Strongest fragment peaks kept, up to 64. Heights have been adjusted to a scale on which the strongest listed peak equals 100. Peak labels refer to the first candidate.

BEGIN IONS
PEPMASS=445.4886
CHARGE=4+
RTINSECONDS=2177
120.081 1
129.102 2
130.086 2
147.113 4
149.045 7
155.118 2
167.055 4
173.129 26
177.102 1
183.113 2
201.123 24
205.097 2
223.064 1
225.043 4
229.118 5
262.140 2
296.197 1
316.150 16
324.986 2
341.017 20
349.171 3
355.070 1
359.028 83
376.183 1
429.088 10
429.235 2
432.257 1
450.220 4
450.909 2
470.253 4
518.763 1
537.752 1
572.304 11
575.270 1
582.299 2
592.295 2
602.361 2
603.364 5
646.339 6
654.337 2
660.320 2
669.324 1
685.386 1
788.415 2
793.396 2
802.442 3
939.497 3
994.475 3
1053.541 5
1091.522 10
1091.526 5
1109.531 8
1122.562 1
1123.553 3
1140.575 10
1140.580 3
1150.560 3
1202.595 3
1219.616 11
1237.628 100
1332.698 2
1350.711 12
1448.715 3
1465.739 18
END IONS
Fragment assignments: 1237.628 is y11; 173.129 is a2; 201.123 is b2; 1465.739 is y13; 316.150 is int(SLD); 1350.711 is y12; 1219.616 is y11-H2O; 1140.575 is y10; 646.339 is y6; 1053.541 is y9; 229.118 is int(LD); 450.220 is y4; 470.253 is y8^2; 147.113 is y1; 939.497 is y8; 1448.715 is y13-NH3; 802.442 is y7; 349.171 is y3; 1123.553 is y10-NH3; 183.113 is b2-H2O; 592.295 is int(PSNHR); 129.102 is y1-H2O; 130.086 is y1-NH3; 262.140 is y2; 1332.698 is y12-H2O; 429.235 is b4; 450.909 is y12^3; 296.197 is b3-H2O; 1122.562 is y10-H2O; 518.763 is y9-NH3^2
ID: LSLDIPSNHRPVTSDK, probability 99%
Molecular formula: C76H127N23O26
Monoisotopic mass: 1777.9323 Da
Bonds covered: 13 of 15
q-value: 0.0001
Stretches of unproven order: L1-S2, P11-V12

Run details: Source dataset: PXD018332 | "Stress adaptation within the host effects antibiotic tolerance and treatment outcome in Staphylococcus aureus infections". Sample from Staphylococcus aureus. Sample details: extract: insoluble protein fraction, trypsin digest. The proteins were cleaved with trypsin. The instrument was Q Exactive.